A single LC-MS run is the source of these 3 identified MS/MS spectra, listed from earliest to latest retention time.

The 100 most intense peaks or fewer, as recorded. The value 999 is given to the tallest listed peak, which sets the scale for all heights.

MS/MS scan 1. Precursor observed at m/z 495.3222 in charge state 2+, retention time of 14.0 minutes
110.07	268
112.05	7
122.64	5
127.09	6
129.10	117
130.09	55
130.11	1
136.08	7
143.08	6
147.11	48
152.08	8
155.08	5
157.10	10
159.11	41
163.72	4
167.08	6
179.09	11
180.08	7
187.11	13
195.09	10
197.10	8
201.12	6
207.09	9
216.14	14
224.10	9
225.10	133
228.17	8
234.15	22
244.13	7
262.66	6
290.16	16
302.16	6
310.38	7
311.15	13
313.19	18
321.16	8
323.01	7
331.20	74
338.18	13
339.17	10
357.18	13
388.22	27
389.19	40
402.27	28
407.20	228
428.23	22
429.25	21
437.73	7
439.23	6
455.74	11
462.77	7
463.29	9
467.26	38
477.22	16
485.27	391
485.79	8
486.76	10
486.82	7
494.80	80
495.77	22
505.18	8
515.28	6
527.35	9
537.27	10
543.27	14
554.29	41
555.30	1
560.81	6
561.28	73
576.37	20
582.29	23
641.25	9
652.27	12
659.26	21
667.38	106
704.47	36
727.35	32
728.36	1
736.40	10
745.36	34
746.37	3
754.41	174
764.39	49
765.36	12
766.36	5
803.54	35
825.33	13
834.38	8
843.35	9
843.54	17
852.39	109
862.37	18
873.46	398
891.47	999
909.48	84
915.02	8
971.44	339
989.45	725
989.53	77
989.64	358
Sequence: SVVKITSKK
Estimated probability: 0.85
Also possible: none
Modifications: none
Bonds covered: 5 of 8
Residues the ladder does not order: S1-V2, T6-K8
Assignments:
y1-H2O+	129.10
y1-NH3+	130.09
y1-H2O+ 13C	130.11
y1+	147.11
a2+	159.11
b2+	187.11
y7++	402.27
y4+	463.29
b5+	527.35
y5+	576.37
y6+	704.47
y7+	803.54
b8+	843.54
precursor+	989.64

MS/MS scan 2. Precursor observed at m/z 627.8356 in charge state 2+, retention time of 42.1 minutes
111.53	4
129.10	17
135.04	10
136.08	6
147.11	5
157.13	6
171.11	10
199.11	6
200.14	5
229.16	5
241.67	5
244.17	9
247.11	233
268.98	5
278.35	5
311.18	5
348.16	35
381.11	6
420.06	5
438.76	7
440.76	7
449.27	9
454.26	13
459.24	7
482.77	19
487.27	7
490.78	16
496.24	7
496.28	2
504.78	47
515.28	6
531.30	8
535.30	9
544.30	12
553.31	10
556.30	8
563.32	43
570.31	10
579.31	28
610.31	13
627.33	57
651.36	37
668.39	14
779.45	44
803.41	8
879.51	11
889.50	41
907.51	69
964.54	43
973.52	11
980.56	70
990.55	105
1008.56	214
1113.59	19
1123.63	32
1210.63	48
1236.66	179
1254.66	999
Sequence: (-17.03)-QLARAQKQTPM
Estimated probability: 0.90
Also possible: none
Modifications: cyclisation to pyroglutamate on the N-terminus
Bonds covered: 6 of 10
Residues the ladder does not order: Q1-R4, A5-Q6
Assignments:
y2+	247.11
y3+	348.16
b8++	454.26
b9++	504.78
b10-H2O++	544.30
b10++	553.31
y10-H2O++	563.32
b6+	651.36
b7+	779.45
y7+	803.41
a8+	879.51
b8-H2O+	889.50
b8+	907.51
a9+	980.56
b9-H2O+	990.55
b9+	1008.56
precursor+	1254.66

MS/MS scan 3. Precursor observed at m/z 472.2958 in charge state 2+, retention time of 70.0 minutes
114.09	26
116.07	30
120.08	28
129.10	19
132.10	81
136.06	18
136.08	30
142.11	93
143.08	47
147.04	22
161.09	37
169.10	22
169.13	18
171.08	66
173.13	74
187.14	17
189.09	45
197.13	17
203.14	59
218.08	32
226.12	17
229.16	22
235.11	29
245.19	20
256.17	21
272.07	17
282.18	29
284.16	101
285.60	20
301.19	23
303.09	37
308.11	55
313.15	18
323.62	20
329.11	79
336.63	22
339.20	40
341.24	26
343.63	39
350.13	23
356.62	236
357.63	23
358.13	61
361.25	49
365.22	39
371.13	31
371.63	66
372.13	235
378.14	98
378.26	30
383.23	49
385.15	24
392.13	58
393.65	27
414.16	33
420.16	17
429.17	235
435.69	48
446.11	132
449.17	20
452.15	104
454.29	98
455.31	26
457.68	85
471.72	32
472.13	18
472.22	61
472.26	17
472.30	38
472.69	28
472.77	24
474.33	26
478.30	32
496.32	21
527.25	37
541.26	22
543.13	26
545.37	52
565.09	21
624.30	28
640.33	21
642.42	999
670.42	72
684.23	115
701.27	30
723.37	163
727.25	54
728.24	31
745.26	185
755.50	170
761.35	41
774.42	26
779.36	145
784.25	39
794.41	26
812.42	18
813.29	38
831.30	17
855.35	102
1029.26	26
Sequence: STLPAITLK
Estimated probability: 0.99
Also possible: none
Modifications: none
Bonds covered: 5 of 8
Residues the ladder does not order: S1-T2, T7-K9
Assignments:
y1-H2O+	129.10
a2+	161.09
b2-H2O+	171.08
b2+	189.09
y4-NH3++	229.16
internal LPA	282.18
b3-H2O+	284.16
y3+	361.25
y7++	378.26
internal TLPA	383.23
y4+	474.33
internal PAITL	496.32
y5+	545.37
y6+	642.42
y7+	755.50

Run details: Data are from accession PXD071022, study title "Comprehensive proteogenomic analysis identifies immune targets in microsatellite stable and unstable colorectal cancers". The material is from Homo sapiens. Conditions of this sample: material: primary tumor tissue (colon); clinical group: colorectal adenocarcinoma; extract: HLA class I peptides (W6/32 immunoprecipitation). Enzyme field: none; sample not digested. The spectra were recorded on Orbitrap Ascend.